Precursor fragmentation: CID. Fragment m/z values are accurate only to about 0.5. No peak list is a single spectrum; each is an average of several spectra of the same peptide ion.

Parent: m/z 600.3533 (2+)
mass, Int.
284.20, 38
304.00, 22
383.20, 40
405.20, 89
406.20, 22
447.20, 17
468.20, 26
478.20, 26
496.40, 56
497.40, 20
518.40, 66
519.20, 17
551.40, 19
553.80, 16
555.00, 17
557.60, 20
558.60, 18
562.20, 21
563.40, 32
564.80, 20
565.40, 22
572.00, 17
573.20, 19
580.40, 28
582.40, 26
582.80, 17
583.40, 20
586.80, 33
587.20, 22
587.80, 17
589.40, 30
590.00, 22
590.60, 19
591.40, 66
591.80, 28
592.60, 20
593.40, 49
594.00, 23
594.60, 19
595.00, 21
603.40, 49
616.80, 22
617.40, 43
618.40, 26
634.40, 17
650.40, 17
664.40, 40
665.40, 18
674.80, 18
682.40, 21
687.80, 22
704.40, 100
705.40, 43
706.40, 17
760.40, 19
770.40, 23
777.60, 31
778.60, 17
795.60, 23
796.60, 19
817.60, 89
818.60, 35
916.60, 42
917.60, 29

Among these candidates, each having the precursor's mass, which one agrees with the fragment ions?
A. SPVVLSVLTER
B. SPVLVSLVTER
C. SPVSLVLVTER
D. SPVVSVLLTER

SPVVLSVLTER (A). The counts of b and y ions that match are 13 for A, 9 for B, 7 for C and 9 for D.

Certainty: almost certain
Matched peaks: 284.20 (b(3)); 383.20 (b(4)); 405.20 (y(3)); 406.20 (y(3) M+1); 496.40 (b(5)); 497.40 (b(5) M+1); 518.40 (y(4)); 565.40 (b(6)-H2O); 591.40 (precursor-H2O^2); 617.40 (y(5)); 664.40 (b(7)-H2O); 665.40 (b(7)-H2O M+1); 682.40 (b(7)); 704.40 (y(6)); 705.40 (y(6) M+1); 795.60 (b(8)); 817.60 (y(7)); 818.60 (y(7) M+1); 916.60 (y(8)); 917.60 (y(8) M+1)